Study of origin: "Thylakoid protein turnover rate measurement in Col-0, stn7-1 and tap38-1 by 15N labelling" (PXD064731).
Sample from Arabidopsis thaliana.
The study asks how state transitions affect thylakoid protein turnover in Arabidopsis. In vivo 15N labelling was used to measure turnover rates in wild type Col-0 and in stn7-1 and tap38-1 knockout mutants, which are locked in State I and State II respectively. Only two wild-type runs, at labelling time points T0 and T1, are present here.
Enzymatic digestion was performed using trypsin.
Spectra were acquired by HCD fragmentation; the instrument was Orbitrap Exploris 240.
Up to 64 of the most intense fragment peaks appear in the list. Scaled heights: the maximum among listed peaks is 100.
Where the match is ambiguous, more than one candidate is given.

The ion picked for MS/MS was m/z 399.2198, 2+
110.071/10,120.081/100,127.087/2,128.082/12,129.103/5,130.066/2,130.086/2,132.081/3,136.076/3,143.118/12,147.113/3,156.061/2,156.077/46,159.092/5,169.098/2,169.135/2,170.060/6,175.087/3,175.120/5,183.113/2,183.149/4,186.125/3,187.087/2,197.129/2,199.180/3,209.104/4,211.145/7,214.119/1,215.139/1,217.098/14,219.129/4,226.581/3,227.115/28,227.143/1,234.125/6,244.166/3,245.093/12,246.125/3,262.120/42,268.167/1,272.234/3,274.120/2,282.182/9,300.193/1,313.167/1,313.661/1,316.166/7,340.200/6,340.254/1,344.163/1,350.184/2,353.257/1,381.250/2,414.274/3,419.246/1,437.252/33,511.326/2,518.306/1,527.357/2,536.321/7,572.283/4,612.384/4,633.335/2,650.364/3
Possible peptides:
#1 FNVPLAH: 99%
Modified residues: none; Mass error: +2.3 ppm; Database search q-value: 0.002; Precursor neutral mass: 796.425 Da; Specificity: one end was not made by the enzyme; Order not fixed by the main ion series: none
Assignments:
156.08  y1
227.12  y2
340.20  y3
437.25  y4
219.13  y4^2
536.32  y5
650.36  y6
262.12  b2
209.10  y2-H2O
633.34  y6-NH3
245.09  b2-NH3
344.16  b3-NH3
234.13  a2
169.14  internal-VP-CO
183.15  internal-PL-CO
186.13  internal-NV-CO
197.13  internal-VP
211.15  internal-PL
214.12  internal-NV
282.18  internal-PLA
381.25  internal-VPLA
110.07  imm. H
120.08  imm. F